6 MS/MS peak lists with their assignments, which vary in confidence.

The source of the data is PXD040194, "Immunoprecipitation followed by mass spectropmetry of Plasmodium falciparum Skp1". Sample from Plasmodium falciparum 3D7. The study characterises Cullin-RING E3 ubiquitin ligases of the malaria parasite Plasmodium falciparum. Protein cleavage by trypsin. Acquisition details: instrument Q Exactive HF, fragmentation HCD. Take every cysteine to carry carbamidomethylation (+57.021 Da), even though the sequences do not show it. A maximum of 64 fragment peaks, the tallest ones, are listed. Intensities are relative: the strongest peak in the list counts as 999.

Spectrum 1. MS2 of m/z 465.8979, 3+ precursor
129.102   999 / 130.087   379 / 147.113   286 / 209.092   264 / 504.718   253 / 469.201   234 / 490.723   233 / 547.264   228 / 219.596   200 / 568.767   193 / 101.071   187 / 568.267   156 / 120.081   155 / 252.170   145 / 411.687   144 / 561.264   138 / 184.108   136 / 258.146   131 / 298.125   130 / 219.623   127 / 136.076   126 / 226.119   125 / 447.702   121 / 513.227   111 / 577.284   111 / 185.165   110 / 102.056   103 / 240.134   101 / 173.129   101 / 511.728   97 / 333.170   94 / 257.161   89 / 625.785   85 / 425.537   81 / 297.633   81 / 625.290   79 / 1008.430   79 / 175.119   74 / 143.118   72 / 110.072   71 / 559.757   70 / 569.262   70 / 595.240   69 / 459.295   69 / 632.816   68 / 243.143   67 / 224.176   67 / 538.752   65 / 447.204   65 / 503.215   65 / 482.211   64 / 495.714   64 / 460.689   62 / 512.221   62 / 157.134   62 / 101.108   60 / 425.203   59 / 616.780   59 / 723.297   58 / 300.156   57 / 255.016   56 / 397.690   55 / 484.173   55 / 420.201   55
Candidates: {"NKLEGLEDALQK with a calcium ion in place of two protons (+37.947 Da); the site is not settled": "fairly confident, 90%"}
Observed mass: 1394.672 Da
Fragment matches:
129.102   999 (y1-H2O) / 130.087   379 (y1-NH3) / 147.113   286 (y1) / 209.092   264 (unassigned) / 504.718   253 (b9(2+)) / 469.201   234 (b8(2+)) / 490.723   233 (unassigned) / 547.264   228 (unassigned) / 219.596   200 (unassigned) / 568.767   193 (y10-NH3(2+)) / 101.071   187 (imm(Q)) / 568.267   156 (y10-H2O(2+)) / 120.081   155 (unassigned) / 252.170   145 (unassigned) / 411.687   144 (b7(2+)) / 561.264   138 (b10(2+)) / 184.108   136 (unassigned) / 258.146   131 (y2-NH3) / 298.125   130 (unassigned) / 219.623   127 (unassigned) / 136.076   126 (unassigned) / 226.119   125 (b2-NH3) / 447.702   121 (y8-NH3(2+)) / 513.227   111 (unassigned) / 577.284   111 (unassigned) / 185.165   110 (unassigned) / 102.056   103 (imm(E)) / 240.134   101 (unassigned) / 173.129   101 (unassigned) / 511.728   97 (y9-H2O(2+)) / 333.170   94 (unassigned) / 257.161   89 (y2-H2O) / 625.785   85 (unassigned) / 425.537   81 (unassigned) / 297.633   81 (unassigned) / 625.290   79 (b11(2+)) / 1008.430   79 (b9) / 175.119   74 (unassigned) / 143.118   72 (unassigned) / 110.072   71 (unassigned) / 559.757   70 (unassigned) / 569.262   70 (unassigned) / 595.240   69 (unassigned) / 459.295   69 (y4) / 632.816   68 (y11-NH3(2+)) / 243.143   67 (b2) / 224.176   67 (unassigned) / 538.752   65 (unassigned) / 447.204   65 (y8-H2O(2+)) / 503.215   65 (unassigned) / 482.211   64 (unassigned) / 495.714   64 (b9-H2O(2+)) / 460.689   62 (b8-NH3(2+)) / 512.221   62 (y9-NH3(2+)) / 157.134   62 (unassigned) / 101.108   60 (imm(K)) / 425.203   59 (unassigned) / 616.780   59 (b11-NH3(2+)) / 723.297   58 (y6-H2O) / 300.156   57 (int LEG) / 255.016   56 (unassigned) / 397.690   55 (unassigned) / 484.173   55 (unassigned) / 420.201   55 (unassigned)

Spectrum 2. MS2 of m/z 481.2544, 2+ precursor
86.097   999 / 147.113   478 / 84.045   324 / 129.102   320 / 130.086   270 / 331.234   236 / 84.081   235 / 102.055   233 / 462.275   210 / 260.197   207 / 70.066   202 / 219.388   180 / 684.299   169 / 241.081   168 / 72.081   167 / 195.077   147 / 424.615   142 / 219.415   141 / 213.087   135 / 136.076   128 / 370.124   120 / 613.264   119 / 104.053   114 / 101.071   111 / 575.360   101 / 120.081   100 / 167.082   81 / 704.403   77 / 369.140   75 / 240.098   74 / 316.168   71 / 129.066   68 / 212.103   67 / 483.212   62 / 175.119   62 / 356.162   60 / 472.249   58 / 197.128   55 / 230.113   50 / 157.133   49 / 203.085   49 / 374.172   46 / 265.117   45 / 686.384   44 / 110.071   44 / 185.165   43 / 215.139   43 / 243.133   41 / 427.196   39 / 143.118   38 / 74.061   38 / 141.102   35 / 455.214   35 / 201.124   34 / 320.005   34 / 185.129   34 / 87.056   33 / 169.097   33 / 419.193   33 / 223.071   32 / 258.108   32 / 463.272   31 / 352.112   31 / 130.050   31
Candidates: {"QEELMALK": "confident, 99%"}
Error: -0.8 ppm
Observed mass: 960.494 Da
Fragment matches:
86.097   999 (imm(L/I)) / 147.113   478 (y1) / 84.045   324 (imm(E-H2O)) / 129.102   320 (y1-H2O) / 130.086   270 (y1-NH3) / 331.234   236 (y3) / 84.081   235 (imm(K-NH3)) / 102.055   233 (imm(E)) / 462.275   210 (y4) / 260.197   207 (y2) / 70.066   202 (unassigned) / 219.388   180 (unassigned) / 684.299   169 (b6-H2O) / 241.081   168 (b2-NH3) / 72.081   167 (unassigned) / 195.077   147 (unassigned) / 424.615   142 (unassigned) / 219.415   141 (unassigned) / 213.087   135 (unassigned) / 136.076   128 (unassigned) / 370.124   120 (b3-NH3) / 613.264   119 (b5-H2O) / 104.053   114 (imm(M)) / 101.071   111 (a1) / 575.360   101 (y5) / 120.081   100 (unassigned) / 167.082   81 (unassigned) / 704.403   77 (y6) / 369.140   75 (b3-H2O) / 240.098   74 (b2-H2O) / 316.168   71 (int LMA) / 129.066   68 (unassigned) / 212.103   67 (unassigned) / 483.212   62 (b4-NH3) / 175.119   62 (unassigned) / 356.162   60 (int ELM-H2O) / 472.249   58 (prec-H2O(2+)) / 197.128   55 (unassigned) / 230.113   50 (a2) / 157.133   49 (int AL-CO) / 203.085   49 (int MA) / 374.172   46 (int ELM) / 265.117   45 (unassigned) / 686.384   44 (y6-H2O) / 110.071   44 (unassigned) / 185.165   43 (unassigned) / 215.139   43 (int EL-CO) / 243.133   41 (int EL) / 427.196   39 (unassigned) / 143.118   38 (unassigned) / 74.061   38 (unassigned) / 141.102   35 (unassigned) / 455.214   35 (unassigned) / 201.124   34 (unassigned) / 320.005   34 (unassigned) / 185.129   34 (int AL) / 87.056   33 (unassigned) / 169.097   33 (unassigned) / 419.193   33 (unassigned) / 223.071   32 (unassigned) / 258.108   32 (b2) / 463.272   31 (unassigned) / 352.112   31 (unassigned) / 130.050   31 (unassigned)

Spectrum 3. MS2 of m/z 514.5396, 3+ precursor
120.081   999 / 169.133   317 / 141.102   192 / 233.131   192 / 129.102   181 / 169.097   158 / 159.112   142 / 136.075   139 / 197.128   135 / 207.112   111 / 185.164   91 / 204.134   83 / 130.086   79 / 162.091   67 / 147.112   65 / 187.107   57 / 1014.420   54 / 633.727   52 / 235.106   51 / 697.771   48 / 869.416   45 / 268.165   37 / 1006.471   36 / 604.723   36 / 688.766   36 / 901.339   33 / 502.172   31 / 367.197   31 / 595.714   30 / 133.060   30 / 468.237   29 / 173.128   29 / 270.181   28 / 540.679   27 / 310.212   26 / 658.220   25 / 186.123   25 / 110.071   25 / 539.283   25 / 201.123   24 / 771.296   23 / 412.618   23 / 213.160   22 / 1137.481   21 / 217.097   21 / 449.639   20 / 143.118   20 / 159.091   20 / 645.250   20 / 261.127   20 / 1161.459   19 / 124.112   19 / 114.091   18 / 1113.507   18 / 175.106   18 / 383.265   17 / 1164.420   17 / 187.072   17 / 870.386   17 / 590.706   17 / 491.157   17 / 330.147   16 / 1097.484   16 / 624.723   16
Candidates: {"FSVSGEGEGDATYGK plus a calcium ion in place of two protons (+37.947 Da), site not determined": "fairly confident, 90%"}
Observed mass: 1540.597 Da
Fragment matches:
120.081   999 (imm(F)) / 169.133   317 (unassigned) / 141.102   192 (unassigned) / 233.131   192 (unassigned) / 129.102   181 (y1-H2O) / 169.097   158 (unassigned) / 159.112   142 (unassigned) / 136.075   139 (imm(Y)) / 197.128   135 (unassigned) / 207.112   111 (a2) / 185.164   91 (unassigned) / 204.134   83 (y2) / 130.086   79 (y1-NH3) / 162.091   67 (unassigned) / 147.112   65 (y1) / 187.107   57 (y2-NH3) / 1014.420   54 (unassigned) / 633.727   52 (unassigned) / 235.106   51 (b2) / 697.771   48 (y14(2+)) / 869.416   45 (unassigned) / 268.165   37 (unassigned) / 1006.471   36 (unassigned) / 604.723   36 (y12(2+)) / 688.766   36 (y14-H2O(2+)) / 901.339   33 (unassigned) / 502.172   31 (unassigned) / 367.197   31 (y3) / 595.714   30 (y12-H2O(2+)) / 133.060   30 (unassigned) / 468.237   29 (unassigned) / 173.128   29 (unassigned) / 270.181   28 (unassigned) / 540.679   27 (unassigned) / 310.212   26 (unassigned) / 658.220   25 (unassigned) / 186.123   25 (y2-H2O) / 110.071   25 (unassigned) / 539.283   25 (y5) / 201.123   24 (unassigned) / 771.296   23 (unassigned) / 412.618   23 (unassigned) / 213.160   22 (unassigned) / 1137.481   21 (unassigned) / 217.097   21 (b2-H2O) / 449.639   20 (unassigned) / 143.118   20 (unassigned) / 159.091   20 (unassigned) / 645.250   20 (y13-H2O(2+)) / 261.127   20 (unassigned) / 1161.459   19 (unassigned) / 124.112   19 (unassigned) / 114.091   18 (unassigned) / 1113.507   18 (unassigned) / 175.106   18 (unassigned) / 383.265   17 (unassigned) / 1164.420   17 (unassigned) / 187.072   17 (int GE) / 870.386   17 (unassigned) / 590.706   17 (unassigned) / 491.157   17 (unassigned) / 330.147   16 (unassigned) / 1097.484   16 (unassigned) / 624.723   16 (unassigned)

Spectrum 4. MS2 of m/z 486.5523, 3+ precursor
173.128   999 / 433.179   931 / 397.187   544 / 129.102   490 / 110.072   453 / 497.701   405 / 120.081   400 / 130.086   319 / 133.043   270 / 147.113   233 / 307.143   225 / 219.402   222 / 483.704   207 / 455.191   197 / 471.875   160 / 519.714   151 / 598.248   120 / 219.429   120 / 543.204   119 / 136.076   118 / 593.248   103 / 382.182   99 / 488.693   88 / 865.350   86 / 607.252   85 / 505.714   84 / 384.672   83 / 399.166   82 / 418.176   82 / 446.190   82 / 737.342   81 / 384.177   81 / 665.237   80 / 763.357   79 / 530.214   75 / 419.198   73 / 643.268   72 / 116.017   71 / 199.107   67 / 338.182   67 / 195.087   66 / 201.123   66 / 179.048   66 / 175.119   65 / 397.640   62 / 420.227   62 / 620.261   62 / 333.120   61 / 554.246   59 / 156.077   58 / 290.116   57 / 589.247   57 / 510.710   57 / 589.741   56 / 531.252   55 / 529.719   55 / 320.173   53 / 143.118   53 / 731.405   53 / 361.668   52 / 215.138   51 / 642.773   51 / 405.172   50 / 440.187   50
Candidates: {"SLHTLFGDELCK with a calcium ion in place of two protons (+37.947 Da) (unlocalised)": "fairly confident, 90%"}
Observed mass: 1456.635 Da
Fragment matches:
173.128   999 (a2) / 433.179   931 (unassigned) / 397.187   544 (unassigned) / 129.102   490 (y1-H2O) / 110.072   453 (imm(H)) / 497.701   405 (unassigned) / 120.081   400 (imm(F)) / 130.086   319 (y1-NH3) / 133.043   270 (imm(C(cam))) / 147.113   233 (y1) / 307.143   225 (y2) / 219.402   222 (unassigned) / 483.704   207 (unassigned) / 455.191   197 (b8(2+)) / 471.875   160 (unassigned) / 519.714   151 (b9(2+)) / 598.248   120 (unassigned) / 219.429   120 (unassigned) / 543.204   119 (unassigned) / 136.076   118 (unassigned) / 593.248   103 (unassigned) / 382.182   99 (unassigned) / 488.693   88 (unassigned) / 865.350   86 (unassigned) / 607.252   85 (unassigned) / 505.714   84 (unassigned) / 384.672   83 (unassigned) / 399.166   82 (unassigned) / 418.176   82 (unassigned) / 446.190   82 (b8-H2O(2+)) / 737.342   81 (unassigned) / 384.177   81 (unassigned) / 665.237   80 (unassigned) / 763.357   79 (unassigned) / 530.214   75 (unassigned) / 419.198   73 (unassigned) / 643.268   72 (unassigned) / 116.017   71 (unassigned) / 199.107   67 (unassigned) / 338.182   67 (b3) / 195.087   66 (unassigned) / 201.123   66 (b2) / 179.048   66 (unassigned) / 175.119   65 (unassigned) / 397.640   62 (unassigned) / 420.227   62 (y3) / 620.261   62 (y10-H2O(2+)) / 333.120   61 (unassigned) / 554.246   59 (unassigned) / 156.077   58 (unassigned) / 290.116   57 (y2-NH3) / 589.247   57 (unassigned) / 510.710   57 (b9-H2O(2+)) / 589.741   56 (unassigned) / 531.252   55 (unassigned) / 529.719   55 (unassigned) / 320.173   53 (b3-H2O) / 143.118   53 (unassigned) / 731.405   53 (unassigned) / 361.668   52 (unassigned) / 215.138   51 (unassigned) / 642.773   51 (unassigned) / 405.172   50 (unassigned) / 440.187   50 (unassigned)

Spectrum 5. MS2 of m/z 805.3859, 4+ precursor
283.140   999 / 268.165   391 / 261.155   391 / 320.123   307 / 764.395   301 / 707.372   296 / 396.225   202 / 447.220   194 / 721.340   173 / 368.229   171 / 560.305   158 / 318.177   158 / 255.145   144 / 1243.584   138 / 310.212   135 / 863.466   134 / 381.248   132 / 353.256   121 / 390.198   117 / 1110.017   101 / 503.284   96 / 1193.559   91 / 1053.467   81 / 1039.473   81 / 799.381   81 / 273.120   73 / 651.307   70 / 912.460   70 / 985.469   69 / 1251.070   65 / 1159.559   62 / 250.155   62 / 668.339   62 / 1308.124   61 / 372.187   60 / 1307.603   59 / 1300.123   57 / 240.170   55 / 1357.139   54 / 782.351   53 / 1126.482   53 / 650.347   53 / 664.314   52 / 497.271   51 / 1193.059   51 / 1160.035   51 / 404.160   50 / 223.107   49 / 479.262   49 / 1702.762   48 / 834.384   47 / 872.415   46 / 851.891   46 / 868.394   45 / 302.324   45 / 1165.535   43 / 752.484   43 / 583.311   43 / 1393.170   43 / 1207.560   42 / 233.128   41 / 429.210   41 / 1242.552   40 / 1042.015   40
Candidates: unknown
Observed mass: 3217.514 Da

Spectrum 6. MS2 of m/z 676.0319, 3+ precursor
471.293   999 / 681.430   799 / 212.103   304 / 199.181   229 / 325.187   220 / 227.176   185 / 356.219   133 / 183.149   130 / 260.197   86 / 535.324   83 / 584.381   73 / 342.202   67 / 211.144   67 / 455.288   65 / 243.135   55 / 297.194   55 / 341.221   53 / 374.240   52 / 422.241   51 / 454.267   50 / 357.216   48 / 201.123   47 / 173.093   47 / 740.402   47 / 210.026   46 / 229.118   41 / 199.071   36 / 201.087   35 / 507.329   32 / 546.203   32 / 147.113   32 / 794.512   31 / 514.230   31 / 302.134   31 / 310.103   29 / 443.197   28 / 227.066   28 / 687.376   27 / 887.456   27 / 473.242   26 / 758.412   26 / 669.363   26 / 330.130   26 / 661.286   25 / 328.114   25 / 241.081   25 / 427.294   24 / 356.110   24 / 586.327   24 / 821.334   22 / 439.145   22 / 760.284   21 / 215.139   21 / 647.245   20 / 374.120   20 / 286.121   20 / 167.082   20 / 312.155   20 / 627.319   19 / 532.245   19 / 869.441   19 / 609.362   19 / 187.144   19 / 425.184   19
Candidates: {"ILEVMTAEEDTIPLPNIK": "confident, 99%"}
Error: +1.7 ppm
Observed mass: 2025.074 Da
Fragment matches:
471.293   999 (y4) / 681.430   799 (y6) / 212.103   304 (int PN) / 199.181   229 (a2) / 325.187   220 (int LPN) / 227.176   185 (b2) / 356.219   133 (b3) / 183.149   130 (int IP-CO) / 260.197   86 (y2) / 535.324   83 (int PLPNI) / 584.381   73 (y5) / 342.202   67 (int LEV) / 211.144   67 (int IP) / 455.288   65 (b4) / 243.135   55 (int LE) / 297.194   55 (unassigned) / 341.221   53 (y6(2+)) / 374.240   52 (y3) / 422.241   51 (int PLPN) / 454.267   50 (y4-NH3) / 357.216   48 (y3-NH3) / 201.123   47 (int EV-CO) / 173.093   47 (int TA) / 740.402   47 (b7-H2O) / 210.026   46 (unassigned) / 229.118   41 (int EV) / 199.071   36 (unassigned) / 201.087   35 (int AE) / 507.329   32 (unassigned) / 546.203   32 (unassigned) / 147.113   32 (y1) / 794.512   31 (y7) / 514.230   31 (unassigned) / 302.134   31 (int TAE) / 310.103   29 (unassigned) / 443.197   28 (unassigned) / 227.066   28 (unassigned) / 687.376   27 (b6) / 887.456   27 (b8) / 473.242   26 (int LEVM) / 758.412   26 (b7) / 669.363   26 (b6-H2O) / 330.130   26 (int AEE) / 661.286   25 (unassigned) / 328.114   25 (unassigned) / 241.081   25 (unassigned) / 427.294   24 (a4) / 356.110   24 (int EED-H2O) / 586.327   24 (b5) / 821.334   22 (unassigned) / 439.145   22 (unassigned) / 760.284   21 (unassigned) / 215.139   21 (int TI) / 647.245   20 (unassigned) / 374.120   20 (int EED) / 286.121   20 (unassigned) / 167.082   20 (unassigned) / 312.155   20 (unassigned) / 627.319   19 (unassigned) / 532.245   19 (unassigned) / 869.441   19 (b8-H2O) / 609.362   19 (unassigned) / 187.144   19 (int TI-CO) / 425.184   19 (unassigned)